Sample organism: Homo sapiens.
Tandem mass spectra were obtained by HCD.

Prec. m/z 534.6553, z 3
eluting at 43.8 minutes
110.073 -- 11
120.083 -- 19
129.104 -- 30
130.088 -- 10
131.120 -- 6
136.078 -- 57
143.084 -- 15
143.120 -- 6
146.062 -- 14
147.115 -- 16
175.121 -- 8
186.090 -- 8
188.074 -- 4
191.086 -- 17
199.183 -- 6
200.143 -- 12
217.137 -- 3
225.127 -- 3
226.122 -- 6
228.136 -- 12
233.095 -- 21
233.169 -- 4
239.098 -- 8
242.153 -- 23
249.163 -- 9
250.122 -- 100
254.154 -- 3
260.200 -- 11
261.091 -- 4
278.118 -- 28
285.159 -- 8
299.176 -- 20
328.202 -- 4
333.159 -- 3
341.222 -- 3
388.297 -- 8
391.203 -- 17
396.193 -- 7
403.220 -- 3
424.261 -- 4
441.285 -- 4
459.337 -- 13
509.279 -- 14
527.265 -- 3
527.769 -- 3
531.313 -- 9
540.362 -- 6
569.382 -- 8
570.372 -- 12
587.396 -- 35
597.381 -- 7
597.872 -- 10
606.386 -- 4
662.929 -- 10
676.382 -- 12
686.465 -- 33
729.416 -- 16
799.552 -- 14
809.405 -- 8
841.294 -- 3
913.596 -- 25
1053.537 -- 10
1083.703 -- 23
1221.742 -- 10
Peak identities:
260.200 → y2
388.297 → y3
459.337 → y4
587.396 → y5
686.465 → y6
799.552 → y7
913.596 → y8
1083.703 → y10
606.386 → y11++
662.929 → y12++
278.118 → b2
391.203 → b3
570.372 → y5-NH3
597.872 → y11-NH3++
261.091 → b2-NH3
250.122 → a2
186.090 → int QG
200.143 → int AK
228.136 → int IN
242.153 → int IQ
285.159 → int GIN
299.176 → int IQG
328.202 → int QAK
341.222 → int INL
136.078 → Y immonium
Interpretation: NYIQGINLVQAKKL
Assignment confidence: very high
Competing matches: n/a
Mods: none
Molecular formula: C73H124N20O20
Protein match: Large ribosomal subunit protein bL12m (MRPL12, P52815)
Residues: 151-164
Observed mass: 1600.944 Da